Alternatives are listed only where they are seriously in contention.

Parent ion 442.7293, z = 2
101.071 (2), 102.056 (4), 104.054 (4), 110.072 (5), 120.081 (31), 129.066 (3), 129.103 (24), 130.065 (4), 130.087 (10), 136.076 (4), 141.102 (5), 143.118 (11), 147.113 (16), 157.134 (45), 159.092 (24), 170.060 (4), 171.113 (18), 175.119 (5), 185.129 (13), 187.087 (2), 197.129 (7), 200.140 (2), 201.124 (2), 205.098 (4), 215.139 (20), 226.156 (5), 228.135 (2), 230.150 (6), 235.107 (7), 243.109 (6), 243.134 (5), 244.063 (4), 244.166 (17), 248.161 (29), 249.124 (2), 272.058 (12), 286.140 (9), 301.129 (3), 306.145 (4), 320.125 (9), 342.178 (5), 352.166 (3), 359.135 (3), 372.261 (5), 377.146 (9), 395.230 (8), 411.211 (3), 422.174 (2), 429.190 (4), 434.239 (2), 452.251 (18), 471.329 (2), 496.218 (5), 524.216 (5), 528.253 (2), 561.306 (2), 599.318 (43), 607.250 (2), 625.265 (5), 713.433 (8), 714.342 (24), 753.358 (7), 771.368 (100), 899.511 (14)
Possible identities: {"LGDFGFTK": "99%"}
Mods: none
Molecular formula: C42H61N9O12
Theoretical neutral mass: 883.4440 Da
Precursor mass error: +0.1 ppm
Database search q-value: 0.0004
Neutral mass: 883.444 Da
Order not shown by the fragments: none
Assigned peaks: 120.08 imm. F, 129.10 y1-H2O, 130.09 y1-NH3, 143.12 a2, 147.11 y1, 171.11 b2, 205.10 int(FG), 230.15 y2-H2O, 248.16 y2, 249.12 int(FT), 286.14 b3, 306.15 int(GFT), 320.13 int(GDF), 352.17 int(FGF), 377.15 int(GDFG), 395.23 y3, 434.24 y4-H2O, 452.25 y4, 599.32 y5, 714.34 y6, 753.36 y7-H2O, 771.37 y7

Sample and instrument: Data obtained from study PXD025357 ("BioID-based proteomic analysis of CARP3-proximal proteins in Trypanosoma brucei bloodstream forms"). The sample was taken from Trypanosoma brucei. Sample details: material: cells; time: bloodstream form. Proteins were proteolysed with trypsin. Instrument: Q Exactive. The software merged each recognised isotope cluster into one peak at charge 1.